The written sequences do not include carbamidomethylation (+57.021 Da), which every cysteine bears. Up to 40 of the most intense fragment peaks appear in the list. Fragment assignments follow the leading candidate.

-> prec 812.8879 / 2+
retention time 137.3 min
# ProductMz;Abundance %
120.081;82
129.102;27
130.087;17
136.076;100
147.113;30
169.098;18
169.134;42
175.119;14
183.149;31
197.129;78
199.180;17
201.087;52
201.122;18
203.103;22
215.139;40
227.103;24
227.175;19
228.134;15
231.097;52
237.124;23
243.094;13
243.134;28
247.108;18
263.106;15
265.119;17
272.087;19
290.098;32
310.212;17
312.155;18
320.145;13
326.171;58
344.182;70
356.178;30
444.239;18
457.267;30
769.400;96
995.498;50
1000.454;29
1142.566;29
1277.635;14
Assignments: 320.145 y3 | 444.239 b3 | 769.400 b6 | 995.498 b8 | 1142.566 b9 | 201.087 y2-H2O | 326.171 int PLD | 120.081 F immonium | 136.076 Y immonium
Interpretation: TWRPLDPEFYTEA (good, 90%)
Chemical formula: C76H105N17O23
Calculated monoisotopic mass: 1623.7569 Da
Mass error: +2.7 ppm
Backbone bonds with an ion: 5 of 12
Source protein: Serine/threonine-protein phosphatase Pgam5, mitochondrial (pgam-5, Q09422)
Protein positions: 184-196
Species: Caenorhabditis elegans
Neutral mass: 1623.761 Da
Termini: one end was not made by the enzyme
Order taken from the database: T1-R3, P4-D6, P7-E8, T11-A13

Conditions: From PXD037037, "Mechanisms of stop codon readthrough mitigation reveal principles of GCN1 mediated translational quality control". Species in the dataset: Caenorhabditis elegans and Homo sapiens. Protease used: trypsin. The instrument in this experiment was Q Exactive HF; ions were fragmented by HCD.